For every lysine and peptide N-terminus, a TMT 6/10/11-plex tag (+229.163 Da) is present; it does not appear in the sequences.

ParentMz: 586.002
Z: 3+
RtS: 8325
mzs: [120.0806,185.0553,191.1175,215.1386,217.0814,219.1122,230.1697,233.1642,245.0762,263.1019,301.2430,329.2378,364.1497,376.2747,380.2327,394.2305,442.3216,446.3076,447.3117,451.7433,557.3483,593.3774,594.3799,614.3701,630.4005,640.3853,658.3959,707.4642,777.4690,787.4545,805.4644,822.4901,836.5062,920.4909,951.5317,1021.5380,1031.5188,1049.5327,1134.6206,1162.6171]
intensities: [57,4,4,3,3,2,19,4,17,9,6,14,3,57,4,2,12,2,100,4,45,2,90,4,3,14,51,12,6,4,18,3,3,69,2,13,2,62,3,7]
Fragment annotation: 376.27 (y1+ +K), 447.31 (y2+ +A), 594.38 (y3+ +F), 707.46 (y4+ +L), 836.51 (y5+ +E), 951.53 (y6+ +D), 329.24 (b1+ +V), 442.32 (b2+ +L), 557.35 (b3+ +D), 658.40 (b4+ +T), 805.46 (b5+ +F), 920.49 (b6+ +D), 1049.53 (b7+ +E), 1162.62 (b8+ +L), 640.39 (b4-H2O+), 787.45 (b5-H2O+), 1031.52 (b7-H2O+), 301.24 (a1+), 630.40 (a4+), 777.47 (a5+), 1021.54 (a7+), 1134.62 (a8+), 191.12 (internal FA-CO), 217.08 (internal DT), 219.11 (internal FA), 245.08 (internal DE), 263.10 (internal FD), 364.15 (internal DTF), 120.08 (immonium F), 230.17 (cleaved tag)
Proposed sequence: VLDTFDELFAK
ID confidence: very high
Mods: only the fixed ones | Calculated mass: 1754.9860 Da | Explained intensity: 96% | Bonds covered: 10 of 10 | Species: Drosophila melanogaster | Measured neutral mass: 1754.984 Da | Stretches of unproven order: none

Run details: Organism of origin: Drosophila melanogaster. Sample details: run type: fraction series; strain: w1118; material: thorax (skeletal muscle), male; mixed conditions: age 1 week and 8 weeks; fraction: 1. Proteolysis: trypsin. The fragmentation method was HCD, and the measurements were made on Orbitrap Fusion.